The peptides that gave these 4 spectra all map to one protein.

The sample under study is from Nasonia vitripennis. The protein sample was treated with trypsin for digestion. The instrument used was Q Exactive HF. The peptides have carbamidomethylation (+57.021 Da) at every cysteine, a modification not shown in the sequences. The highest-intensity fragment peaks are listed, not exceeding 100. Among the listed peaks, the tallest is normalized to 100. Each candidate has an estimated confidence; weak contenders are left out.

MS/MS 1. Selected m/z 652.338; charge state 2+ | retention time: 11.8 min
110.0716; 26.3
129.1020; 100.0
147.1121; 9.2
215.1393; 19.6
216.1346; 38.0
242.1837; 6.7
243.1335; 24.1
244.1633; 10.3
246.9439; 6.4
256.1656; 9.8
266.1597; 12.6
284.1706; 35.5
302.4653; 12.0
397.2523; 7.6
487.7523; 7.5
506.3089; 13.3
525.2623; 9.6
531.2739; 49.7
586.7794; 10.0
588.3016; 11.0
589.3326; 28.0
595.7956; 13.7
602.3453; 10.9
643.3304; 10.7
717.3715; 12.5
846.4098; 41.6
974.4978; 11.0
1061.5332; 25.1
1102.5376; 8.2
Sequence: IESKEDAMRPK, 99%
Ion assignments:
129.1020,y1-H2O
531.2739,y9++
846.4098,y7
216.1346,internal SK
1061.5332,y9
243.1335,b2
215.1393,a2
595.7956,y10++
717.3715,y6
974.4978,y8
602.3453,y5
643.3304,p-H2O++
244.1633,y2
586.7794,y10-H2O++
147.1121,y1
487.7523,y8++

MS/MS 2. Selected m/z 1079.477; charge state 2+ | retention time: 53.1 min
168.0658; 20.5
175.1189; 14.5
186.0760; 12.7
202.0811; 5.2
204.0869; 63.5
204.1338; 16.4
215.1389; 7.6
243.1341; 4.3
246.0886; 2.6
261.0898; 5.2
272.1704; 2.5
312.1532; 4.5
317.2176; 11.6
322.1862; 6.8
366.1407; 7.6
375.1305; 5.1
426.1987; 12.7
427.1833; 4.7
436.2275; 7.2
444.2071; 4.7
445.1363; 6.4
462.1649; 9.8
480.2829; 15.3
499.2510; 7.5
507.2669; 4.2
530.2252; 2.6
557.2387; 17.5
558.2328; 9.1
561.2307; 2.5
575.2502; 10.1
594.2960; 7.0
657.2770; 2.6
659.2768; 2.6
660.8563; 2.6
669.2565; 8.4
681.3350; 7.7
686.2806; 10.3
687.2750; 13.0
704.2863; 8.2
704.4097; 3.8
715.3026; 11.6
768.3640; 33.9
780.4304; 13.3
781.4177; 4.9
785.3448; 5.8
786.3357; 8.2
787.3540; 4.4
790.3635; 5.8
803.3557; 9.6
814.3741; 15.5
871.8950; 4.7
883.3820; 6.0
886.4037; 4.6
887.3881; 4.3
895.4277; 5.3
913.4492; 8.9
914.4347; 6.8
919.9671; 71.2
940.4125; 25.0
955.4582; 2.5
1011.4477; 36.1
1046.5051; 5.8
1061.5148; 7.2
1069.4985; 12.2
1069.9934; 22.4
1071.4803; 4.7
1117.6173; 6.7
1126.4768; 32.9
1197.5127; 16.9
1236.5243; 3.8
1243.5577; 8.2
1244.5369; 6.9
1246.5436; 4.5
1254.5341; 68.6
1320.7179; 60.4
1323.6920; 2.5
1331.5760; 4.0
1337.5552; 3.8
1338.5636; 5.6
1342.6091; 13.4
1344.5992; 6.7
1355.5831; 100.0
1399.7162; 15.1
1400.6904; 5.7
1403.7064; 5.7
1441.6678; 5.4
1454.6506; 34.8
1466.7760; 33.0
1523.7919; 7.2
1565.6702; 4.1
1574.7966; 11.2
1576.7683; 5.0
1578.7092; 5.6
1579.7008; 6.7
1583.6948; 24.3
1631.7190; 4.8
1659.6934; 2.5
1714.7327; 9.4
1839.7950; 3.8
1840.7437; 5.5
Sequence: ELSNMEVTGADAGDSSSANFR, 99%
Ion assignments:
1355.5831,y14
1254.5341,y13
1011.4477,y10
1454.6506,y15
768.3640,y7
1126.4768,y11
940.4125,y9
1583.6948,y16
557.2387,b5-H2O
1197.5127,y12
175.1189,y1
426.1987,b4-H2O
686.2806,b6-H2O
575.2502,b5
462.1649,internal SNME
803.3557,b7
1714.7327,y17
704.2863,b6
786.3357,b7-NH3
681.3350,y6
215.1389,a2
436.2275,y3
594.2960,y5
322.1862,y2
883.3820,y8
785.3448,b7-H2O
1338.5636,y14-NH3
202.0811,internal SN
261.0898,internal ME
375.1305,internal NME
427.1833,b4-NH3
444.2071,b4
886.4037,b8-H2O
312.1532,b3-H2O
243.1341,b2
887.3881,b8-NH3
507.2669,y4
1565.6702,y16-H2O
1236.5243,y13-H2O
246.0886,internal NM
Apparently also in the isolation window: EGVEYHVVCQECSVYLGK [z=2] - y2 204.1338, y3 317.2176, y4 480.2829, b6 715.3026, b7 814.3741, y8 955.4582, y11 1342.6091

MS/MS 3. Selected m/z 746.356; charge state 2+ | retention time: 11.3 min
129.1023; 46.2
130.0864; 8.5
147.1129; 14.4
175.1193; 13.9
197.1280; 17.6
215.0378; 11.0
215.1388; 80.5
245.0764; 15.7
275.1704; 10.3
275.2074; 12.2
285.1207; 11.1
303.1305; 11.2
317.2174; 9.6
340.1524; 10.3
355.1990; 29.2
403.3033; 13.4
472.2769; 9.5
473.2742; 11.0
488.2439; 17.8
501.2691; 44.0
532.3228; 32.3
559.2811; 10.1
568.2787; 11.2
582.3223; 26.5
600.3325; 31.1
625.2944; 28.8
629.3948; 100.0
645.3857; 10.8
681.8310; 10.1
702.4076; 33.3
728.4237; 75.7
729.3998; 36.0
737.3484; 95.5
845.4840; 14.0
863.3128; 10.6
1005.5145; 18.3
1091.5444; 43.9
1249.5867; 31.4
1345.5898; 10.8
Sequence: EIDECTDPEKKK, 99%
Ion assignments:
629.3948,y5
737.3484,p-H2O++
215.1388,a2
129.1023,y1-H2O
1249.5867,y10
355.1990,internal PEK
625.2944,y10++
1005.5145,y8
245.0764,internal DE
147.1129,y1
845.4840,y7
403.3033,y3
275.2074,y2
1345.5898,b11
863.3128,b7
340.1524,b3-H2O
681.8310,y11++
130.0864,y1-NH3

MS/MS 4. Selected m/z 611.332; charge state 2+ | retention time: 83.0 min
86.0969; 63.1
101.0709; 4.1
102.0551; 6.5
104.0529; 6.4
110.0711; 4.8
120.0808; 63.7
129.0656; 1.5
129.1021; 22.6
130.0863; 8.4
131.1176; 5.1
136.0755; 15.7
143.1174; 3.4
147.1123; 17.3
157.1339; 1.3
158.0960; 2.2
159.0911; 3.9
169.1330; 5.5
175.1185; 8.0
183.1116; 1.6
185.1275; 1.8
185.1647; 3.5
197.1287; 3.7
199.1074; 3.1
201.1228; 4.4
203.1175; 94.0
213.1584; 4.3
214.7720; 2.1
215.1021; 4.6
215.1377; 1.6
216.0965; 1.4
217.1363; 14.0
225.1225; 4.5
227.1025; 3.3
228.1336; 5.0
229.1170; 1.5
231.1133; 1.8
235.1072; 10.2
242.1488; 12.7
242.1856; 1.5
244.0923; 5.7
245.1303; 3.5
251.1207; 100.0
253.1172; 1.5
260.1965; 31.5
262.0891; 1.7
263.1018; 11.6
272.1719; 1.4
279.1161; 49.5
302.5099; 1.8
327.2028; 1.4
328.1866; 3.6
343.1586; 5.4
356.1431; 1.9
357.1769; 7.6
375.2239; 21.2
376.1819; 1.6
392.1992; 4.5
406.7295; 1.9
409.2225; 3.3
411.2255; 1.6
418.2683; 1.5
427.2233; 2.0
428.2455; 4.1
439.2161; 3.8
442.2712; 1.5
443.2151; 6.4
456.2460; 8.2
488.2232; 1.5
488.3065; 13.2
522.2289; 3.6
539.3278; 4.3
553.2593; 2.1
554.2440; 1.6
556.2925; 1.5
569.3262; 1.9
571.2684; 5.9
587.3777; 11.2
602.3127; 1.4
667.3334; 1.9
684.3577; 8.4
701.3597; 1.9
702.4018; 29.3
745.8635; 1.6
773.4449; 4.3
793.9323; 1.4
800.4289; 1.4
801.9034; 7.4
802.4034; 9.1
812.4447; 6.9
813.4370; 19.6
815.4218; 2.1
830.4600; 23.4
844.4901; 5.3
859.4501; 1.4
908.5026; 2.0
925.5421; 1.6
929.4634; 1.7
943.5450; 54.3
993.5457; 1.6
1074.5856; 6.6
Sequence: FMLQDVIDLK, 99%
Ion assignments:
251.1207,a2
120.0808,imm(F)
86.0969,imm(L/I)
943.5450,y8
279.1161,b2
260.1965,y2
702.4018,y6
830.4600,y7
129.1021,y1-H2O
375.2239,y3
813.4370,y7-NH3
147.1123,y1
217.1363,internal ML-CO
488.3065,y4
242.1488,internal LQ
587.3777,y5
130.0863,y1-NH3
456.2460,internal LQDV
357.1769,internal LQD
812.4447,y7-H2O
1074.5856,y9
104.0529,imm(M)
443.2151,internal DVID
244.0923,internal QD
343.1586,internal QDV
215.1021,internal DV
392.1992,b3
201.1228,internal ID-CO
213.1584,internal VI
101.0709,imm(Q)
328.1866,internal DVI
245.1303,internal ML
185.1647,internal VI-CO
406.7295,y7-H2O++
925.5421,y8-H2O
242.1856,y2-H2O
229.1170,internal ID
216.0965,internal QD-CO

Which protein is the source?
Eukaryotic translation initiation factor 4 gamma 3-like (A0A7M6UG08).

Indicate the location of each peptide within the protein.
IESKEDAMRPK (44-54), ELSNMEVTGADAGDSSSANFR (396-416), EIDECTDPEKKK (443-454), FMLQDVIDLK (552-561).

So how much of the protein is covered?
Coverage by residue: 54 of 1131 (5%).